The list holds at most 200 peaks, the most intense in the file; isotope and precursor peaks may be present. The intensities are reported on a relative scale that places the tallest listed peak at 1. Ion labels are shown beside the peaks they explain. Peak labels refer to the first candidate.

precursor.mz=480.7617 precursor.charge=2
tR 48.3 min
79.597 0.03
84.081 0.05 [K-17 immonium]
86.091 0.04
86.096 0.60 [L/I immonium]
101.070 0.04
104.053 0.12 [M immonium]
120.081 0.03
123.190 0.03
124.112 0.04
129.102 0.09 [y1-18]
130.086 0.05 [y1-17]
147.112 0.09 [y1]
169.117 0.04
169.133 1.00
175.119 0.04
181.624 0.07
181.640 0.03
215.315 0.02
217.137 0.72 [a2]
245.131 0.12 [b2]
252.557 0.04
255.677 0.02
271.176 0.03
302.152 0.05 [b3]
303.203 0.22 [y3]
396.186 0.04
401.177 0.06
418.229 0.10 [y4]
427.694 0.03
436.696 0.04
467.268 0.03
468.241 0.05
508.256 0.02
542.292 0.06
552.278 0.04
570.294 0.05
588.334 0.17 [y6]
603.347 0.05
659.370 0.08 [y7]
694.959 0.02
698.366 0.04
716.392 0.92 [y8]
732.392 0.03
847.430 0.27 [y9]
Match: LMGAGLDGVK
Estimated confidence: 99%
Modifications: none
Calculated monoisotopic mass: 959.5110 Da
Error: -2.2 ppm
Backbone bonds with an ion: 7 of 9
Residues whose order the peaks leave open: G5-L6, G8-V9

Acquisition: The biological material was derived from Arabidopsis thaliana. Conditions of this sample: genotype: DCS2 overexpression (YFP tag); treatment: immunoprecipitation bait DCS2 (YFP tag). The protease here was trypsin. Tandem mass spectra were obtained on Orbitrap Fusion by means of HCD fragmentation.